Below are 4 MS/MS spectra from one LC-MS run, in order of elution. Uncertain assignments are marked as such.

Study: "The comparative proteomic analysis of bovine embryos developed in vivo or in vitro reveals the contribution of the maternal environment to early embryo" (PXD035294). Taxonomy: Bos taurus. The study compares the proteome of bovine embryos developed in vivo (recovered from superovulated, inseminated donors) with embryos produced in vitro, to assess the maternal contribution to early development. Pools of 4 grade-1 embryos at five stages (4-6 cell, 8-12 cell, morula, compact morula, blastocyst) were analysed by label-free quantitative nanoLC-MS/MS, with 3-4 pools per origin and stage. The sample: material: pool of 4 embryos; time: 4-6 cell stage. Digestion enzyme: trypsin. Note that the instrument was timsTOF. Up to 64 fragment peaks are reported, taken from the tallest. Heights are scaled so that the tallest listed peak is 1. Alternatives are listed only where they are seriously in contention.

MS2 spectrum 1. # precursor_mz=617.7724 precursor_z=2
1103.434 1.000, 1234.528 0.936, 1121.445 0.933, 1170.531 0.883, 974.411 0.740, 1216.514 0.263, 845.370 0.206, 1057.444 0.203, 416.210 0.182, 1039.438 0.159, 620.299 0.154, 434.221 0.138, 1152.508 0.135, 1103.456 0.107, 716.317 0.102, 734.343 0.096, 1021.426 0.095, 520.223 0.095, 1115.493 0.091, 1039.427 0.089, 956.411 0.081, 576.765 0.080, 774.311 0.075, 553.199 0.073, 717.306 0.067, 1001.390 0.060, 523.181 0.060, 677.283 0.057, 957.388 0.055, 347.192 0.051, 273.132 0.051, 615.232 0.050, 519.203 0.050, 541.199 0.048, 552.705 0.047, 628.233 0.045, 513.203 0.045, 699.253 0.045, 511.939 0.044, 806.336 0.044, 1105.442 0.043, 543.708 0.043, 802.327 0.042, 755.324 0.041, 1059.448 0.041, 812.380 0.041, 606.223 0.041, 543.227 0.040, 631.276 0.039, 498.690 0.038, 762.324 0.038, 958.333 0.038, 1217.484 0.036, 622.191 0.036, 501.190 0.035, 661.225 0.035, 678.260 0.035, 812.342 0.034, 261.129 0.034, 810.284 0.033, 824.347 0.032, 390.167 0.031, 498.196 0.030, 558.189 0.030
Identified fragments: y3 +AEK 347.192; y4 +S 434.221; y5 +W 620.299; y6 +N 734.343; y7 +E(-18.01) 845.370; y8 +E 974.411; y9 +M(+15.99) 1121.445; b2 +LM(+15.99) 261.129; b3 +E 390.167; b5 +E(-18.01)N 615.232; y4-H2O 416.210; y6-NH3 717.306; y8-H2O 956.411; y8-NH3 957.388; y9-CH4SO 1057.444; y9-H2O 1103.434; b7-CH4SO 824.347; precursor 1234.528; internal EE(-18.01)NW 541.199
Candidate: LM(+15.99)EE(-18.01)NWSAEK
P(correct): 0.90
PTMs: oxidation on M2 and dehydration on E4; Intensity explained: 58%; Organism: Bos taurus; Observed mass: 1233.530 Da

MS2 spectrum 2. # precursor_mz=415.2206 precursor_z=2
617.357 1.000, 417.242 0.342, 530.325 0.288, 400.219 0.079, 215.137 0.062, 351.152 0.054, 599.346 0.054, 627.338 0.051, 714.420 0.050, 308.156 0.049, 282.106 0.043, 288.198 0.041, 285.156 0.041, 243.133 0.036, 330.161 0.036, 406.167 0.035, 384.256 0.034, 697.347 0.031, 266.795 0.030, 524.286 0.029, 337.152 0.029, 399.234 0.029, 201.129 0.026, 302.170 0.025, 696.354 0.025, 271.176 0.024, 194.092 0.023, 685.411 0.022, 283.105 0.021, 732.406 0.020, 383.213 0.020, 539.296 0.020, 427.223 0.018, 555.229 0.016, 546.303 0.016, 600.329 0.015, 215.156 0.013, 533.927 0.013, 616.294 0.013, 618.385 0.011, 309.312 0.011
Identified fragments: y2 +LR 288.198; y3 +E 417.242; y4 +L 530.325; y5 +S 617.357; y2-NH3 271.176; y3-H2O 399.234; y3-NH3 400.219; y5-H2O 599.346; y5-NH3 600.329; b3-H2O 282.106; internal LE-CO 215.137; internal LE 243.133; internal SLE 330.161
Candidate: DPSLELR
P(correct): 0.99
PTMs: none; Intensity explained: 73%; Organism: Bos taurus; Observed mass: 828.427 Da

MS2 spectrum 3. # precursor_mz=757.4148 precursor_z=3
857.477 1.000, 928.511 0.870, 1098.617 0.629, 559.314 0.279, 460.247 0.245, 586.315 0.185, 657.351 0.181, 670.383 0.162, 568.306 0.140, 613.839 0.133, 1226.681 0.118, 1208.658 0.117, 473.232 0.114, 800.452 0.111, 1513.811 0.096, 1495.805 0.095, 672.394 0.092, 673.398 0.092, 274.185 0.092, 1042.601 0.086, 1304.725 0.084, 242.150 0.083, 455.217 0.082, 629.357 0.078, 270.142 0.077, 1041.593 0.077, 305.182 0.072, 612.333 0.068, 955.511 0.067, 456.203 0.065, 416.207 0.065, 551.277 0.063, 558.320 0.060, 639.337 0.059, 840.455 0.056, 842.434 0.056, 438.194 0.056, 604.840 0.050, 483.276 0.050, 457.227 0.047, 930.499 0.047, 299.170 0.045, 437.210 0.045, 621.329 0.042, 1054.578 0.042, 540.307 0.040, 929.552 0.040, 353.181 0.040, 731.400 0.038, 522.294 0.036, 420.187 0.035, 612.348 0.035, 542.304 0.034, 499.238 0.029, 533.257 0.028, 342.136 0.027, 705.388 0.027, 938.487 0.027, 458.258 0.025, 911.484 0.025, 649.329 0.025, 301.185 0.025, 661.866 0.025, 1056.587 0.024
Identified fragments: y2 +VR 274.185; y4 +GE 460.247; y5 +V 559.314; y6 +I 672.394; y7 +Q 800.452; y8 +G 857.477; y9 +A 928.511; y10 +L 1041.593; y11 +G 1098.617; y12 +Q 1226.681; y12²⁺ 613.839; y13²⁺ +L 670.383; y15 +SS 1513.811; y8-NH3 840.455; y9-NH3 911.484; y12-H2O 1208.658; y12-H2O²⁺ 604.840; y13-NH3²⁺ 661.866; y14-NH3²⁺ 705.388; y15-H2O 1495.805; internal LQG 299.170; internal SSLQ 416.207; y6 M+1 673.398; y10 M+1 1042.601
Candidate: EVEELRSSLQGLAGQIVGEVR picked at isotope +1
P(correct): 0.90
PTMs: none; Intensity explained: 66%; Organism: Bos taurus; Observed mass: 2269.223 Da (M+1 peak)

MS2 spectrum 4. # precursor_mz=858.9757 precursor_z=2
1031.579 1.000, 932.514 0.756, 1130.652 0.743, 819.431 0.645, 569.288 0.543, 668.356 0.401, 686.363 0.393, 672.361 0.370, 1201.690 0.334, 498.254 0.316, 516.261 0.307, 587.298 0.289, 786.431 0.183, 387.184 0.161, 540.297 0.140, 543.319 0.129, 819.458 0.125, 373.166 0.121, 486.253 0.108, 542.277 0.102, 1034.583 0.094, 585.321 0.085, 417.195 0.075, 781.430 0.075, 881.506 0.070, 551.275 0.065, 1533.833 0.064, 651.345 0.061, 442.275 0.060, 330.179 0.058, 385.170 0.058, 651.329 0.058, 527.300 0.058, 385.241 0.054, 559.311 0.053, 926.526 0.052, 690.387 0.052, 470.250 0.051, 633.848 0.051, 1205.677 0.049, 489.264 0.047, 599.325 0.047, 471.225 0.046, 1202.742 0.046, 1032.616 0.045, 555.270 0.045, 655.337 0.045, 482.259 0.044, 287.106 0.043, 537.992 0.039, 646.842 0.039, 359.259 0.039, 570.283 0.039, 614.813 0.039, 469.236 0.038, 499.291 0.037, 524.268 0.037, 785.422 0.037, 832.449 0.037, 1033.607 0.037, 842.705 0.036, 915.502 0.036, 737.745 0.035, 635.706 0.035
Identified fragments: y4 442.275; y5 +T 543.319; y6 +E 672.361; y7 +F 819.431; y8 +L 932.514; y9 +V 1031.579; y10 +V 1130.652; y11 +A 1201.690; b5 516.261; b6 +A 587.298; b7 +V 686.363; b8 +V 785.422; y6-NH3 655.337; y8-NH3 915.502; b4-H2O 385.170; b5-H2O 498.254; b6-H2O 569.288; b7-H2O 668.356; internal SDLA 387.184; internal VLFE 489.264
Candidate: TVSDLAVVLFETAT(-18.01)LR
P(correct): 0.75
Alternative assignments: TVSDLAVVLFET(-18.01)ATLR, 0.10
Organism: Bos taurus; Observed mass: 1715.937 Da